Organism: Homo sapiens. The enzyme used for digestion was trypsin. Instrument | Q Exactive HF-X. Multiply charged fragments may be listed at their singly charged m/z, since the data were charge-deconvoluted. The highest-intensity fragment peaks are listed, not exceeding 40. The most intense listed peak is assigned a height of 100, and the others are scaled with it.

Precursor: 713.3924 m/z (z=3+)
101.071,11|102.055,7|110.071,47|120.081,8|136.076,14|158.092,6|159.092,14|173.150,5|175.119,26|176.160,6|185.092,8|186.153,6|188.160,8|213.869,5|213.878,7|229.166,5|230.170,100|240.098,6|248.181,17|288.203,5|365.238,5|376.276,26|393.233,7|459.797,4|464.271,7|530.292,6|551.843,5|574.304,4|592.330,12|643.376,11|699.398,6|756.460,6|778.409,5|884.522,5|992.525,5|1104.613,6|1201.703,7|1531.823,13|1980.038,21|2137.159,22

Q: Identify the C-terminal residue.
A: Arginine, i.e. R.

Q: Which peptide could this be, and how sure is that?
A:
1) (tmt)-YAQWEESLK(tmt)EIQR [0.98]

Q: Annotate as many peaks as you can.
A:
- y1, 175.119
- y7^2+, 551.843
- b1, 393.233
- b2, 464.271
- b3, 592.330
- b4, 778.409
- y1-17, 158.092
- a1, 365.238
- imm(Q), 101.071
- imm(E), 102.055
- imm(Y), 136.076
- imm(W), 159.092
- whole tag, 230.170

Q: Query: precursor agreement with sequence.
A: Calculated m/z: 713.3931; error: -0.9 ppm.

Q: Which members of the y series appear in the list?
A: y1 and y7.